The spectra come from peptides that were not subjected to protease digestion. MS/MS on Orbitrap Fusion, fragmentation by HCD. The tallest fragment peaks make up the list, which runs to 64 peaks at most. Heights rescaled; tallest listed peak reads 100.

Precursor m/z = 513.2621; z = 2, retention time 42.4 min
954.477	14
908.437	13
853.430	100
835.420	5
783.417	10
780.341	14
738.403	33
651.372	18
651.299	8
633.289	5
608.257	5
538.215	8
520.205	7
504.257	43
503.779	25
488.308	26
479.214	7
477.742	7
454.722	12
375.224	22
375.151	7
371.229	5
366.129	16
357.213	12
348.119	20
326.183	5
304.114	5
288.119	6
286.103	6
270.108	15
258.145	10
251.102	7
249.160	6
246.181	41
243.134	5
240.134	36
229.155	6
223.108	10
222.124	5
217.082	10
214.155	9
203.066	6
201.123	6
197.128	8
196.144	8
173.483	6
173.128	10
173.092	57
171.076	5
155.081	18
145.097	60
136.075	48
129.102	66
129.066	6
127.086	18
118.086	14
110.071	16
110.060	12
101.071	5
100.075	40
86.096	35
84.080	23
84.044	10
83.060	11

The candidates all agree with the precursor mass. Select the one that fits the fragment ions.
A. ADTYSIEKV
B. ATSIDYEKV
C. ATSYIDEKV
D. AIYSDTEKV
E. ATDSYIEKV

E, which is ATDSYIEKV. Ion types: b and y; matched: 13 for A, 11 for B, 11 for C, 9 for D and 17 for E.

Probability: 99%
Interpreted peaks: 853.430: y7+ | 145.097: a2+ | 173.092: b2+ | 136.075: immonium Y | 504.257: prec-H2O++ | 246.181: y2+ | 100.075: y1-H2O+ | 240.134: internal-EK-H2O | 86.096: immonium L/I | 738.403: y6+ | 488.308: y4+ | 84.080: immonium K-NH3 | 375.224: y3+ | 348.119: internal-DSY-H2O | 651.372: y5+ | 155.081: b2-H2O+ | 366.129: internal-DSY | 270.108: b3-H2O+ | 780.341: b7+ | 118.086: y1+ | 954.477: y8+ | 908.437: b8+ | 357.213: y3-H2O+ | 454.722: b8++ | 258.145: internal-EK | 223.108: internal-SY-CO | 84.044: immonium E-H2O | 217.082: internal-TD | 651.299: b6+ | 538.215: b5+ | 520.205: b5-H2O+ | 375.151: b4+ | 479.214: internal-DSYI | 251.102: internal-SY | 477.742: y8++ | 288.119: b3+ | 229.155: y2-NH3+ | 286.103: internal-TDS-H2O | 203.066: internal-DS | 371.229: internal-IEK | 243.134: internal-IE | 835.420: y7-H2O+ | 304.114: internal-TDS | 633.289: b6-H2O+